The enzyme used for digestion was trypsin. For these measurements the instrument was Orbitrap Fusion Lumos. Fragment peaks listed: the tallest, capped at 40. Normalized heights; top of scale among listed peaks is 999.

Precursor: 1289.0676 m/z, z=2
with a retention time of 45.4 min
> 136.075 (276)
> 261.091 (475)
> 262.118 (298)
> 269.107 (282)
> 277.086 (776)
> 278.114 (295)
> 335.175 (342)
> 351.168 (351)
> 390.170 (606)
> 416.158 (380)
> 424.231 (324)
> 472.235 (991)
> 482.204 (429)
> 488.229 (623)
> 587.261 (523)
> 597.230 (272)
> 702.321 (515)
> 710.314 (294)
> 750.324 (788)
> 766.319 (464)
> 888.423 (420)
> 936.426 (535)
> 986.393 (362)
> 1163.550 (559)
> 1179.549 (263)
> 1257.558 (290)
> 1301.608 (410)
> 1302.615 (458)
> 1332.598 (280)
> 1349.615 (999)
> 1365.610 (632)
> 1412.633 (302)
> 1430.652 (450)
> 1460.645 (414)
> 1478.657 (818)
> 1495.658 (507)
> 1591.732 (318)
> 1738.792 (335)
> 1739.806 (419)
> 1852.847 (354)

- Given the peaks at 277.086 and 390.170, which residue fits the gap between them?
  Subtraction gives 113.084, which matches the residue mass of leucine or isoleucine (L/I) (113.084).

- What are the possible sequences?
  {"M(ox)ELDGYNFIEGENLSVYDHMGK": "99%"}

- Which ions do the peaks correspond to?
  imm(Y) 136.08
internal NF 262.12
internal HM 269.11
b2 277.09
internal YN 278.11
y3 335.18
b3 390.17
internal YDH 416.16
y4 472.24
internal GYNF 482.20
y5 587.26
y6 750.32
y8 936.43
b8 986.39
y10 1163.55
y12-17 1332.60
y12 1349.62
y13-18 1460.65
y13 1478.66
y14 1591.73
y16 1852.85

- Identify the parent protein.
  Elongation factor Ts (tsf, A0A0S3UL75), residues 136 to 157.

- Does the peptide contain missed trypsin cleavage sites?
  Missed sites: 0.

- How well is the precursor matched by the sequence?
  Using the theoretical m/z of 1289.0672, one obtains an error of +0.3 ppm.